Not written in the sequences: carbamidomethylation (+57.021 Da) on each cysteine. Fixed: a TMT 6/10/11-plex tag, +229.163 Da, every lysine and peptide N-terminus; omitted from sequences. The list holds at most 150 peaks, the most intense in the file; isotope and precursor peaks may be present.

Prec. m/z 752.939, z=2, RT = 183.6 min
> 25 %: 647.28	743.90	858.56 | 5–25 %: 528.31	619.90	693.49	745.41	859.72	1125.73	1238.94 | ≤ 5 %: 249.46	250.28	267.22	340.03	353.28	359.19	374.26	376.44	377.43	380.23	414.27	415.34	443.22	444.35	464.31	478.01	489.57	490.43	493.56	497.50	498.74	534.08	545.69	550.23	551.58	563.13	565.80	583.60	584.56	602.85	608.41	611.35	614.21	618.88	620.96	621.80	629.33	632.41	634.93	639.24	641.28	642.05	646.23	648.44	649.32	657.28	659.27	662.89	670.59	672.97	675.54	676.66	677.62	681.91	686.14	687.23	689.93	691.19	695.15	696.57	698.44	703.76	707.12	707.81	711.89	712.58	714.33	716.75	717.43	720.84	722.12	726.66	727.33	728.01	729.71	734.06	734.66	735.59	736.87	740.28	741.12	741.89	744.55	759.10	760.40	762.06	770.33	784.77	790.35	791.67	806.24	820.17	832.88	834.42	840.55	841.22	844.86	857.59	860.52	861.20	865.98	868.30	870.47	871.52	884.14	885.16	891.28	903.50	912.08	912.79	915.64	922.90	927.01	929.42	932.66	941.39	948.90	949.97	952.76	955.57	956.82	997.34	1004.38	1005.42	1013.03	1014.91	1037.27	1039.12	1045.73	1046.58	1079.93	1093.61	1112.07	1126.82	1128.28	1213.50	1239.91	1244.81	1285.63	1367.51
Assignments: 380.23 y(3), 629.33 y(6)-H2O, 647.28 y(6), 648.44 y(6) isotope, 693.49 b(11)++, 717.43 a(5), 743.90 parent-H2O++, 745.41 b(5), 760.40 y(7), 858.56 b(6), 859.72 b(6) isotope, 1125.73 b(9), 1126.82 b(9) isotope, 1238.94 b(10), 1239.91 b(10) isotope
Sequences that fit:
  LASLMIPGLLM(+15.99)T (99%)
Mods: oxidation on M11; Calculated mass: 1503.8607 Da; Intensity explained: 66%; Cleavages seen: 5 of 11; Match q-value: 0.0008; Observed mass: 1503.863 Da

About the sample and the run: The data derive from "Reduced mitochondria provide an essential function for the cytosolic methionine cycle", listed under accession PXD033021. The sample is from Paratrimastix pyriformis. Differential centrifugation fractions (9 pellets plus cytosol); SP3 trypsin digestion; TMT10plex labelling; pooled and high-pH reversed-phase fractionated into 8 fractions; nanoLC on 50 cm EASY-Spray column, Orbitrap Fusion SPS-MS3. Conditions of this sample: material: cells; tmt channels: differential centrifugation subcellular fractions (LOPIT). Digestion protease: trypsin. The mass spectrometer used was Orbitrap Fusion, with CID as the fragmentation method. Fragment masses are of low resolution, good to about 0.5 m/z.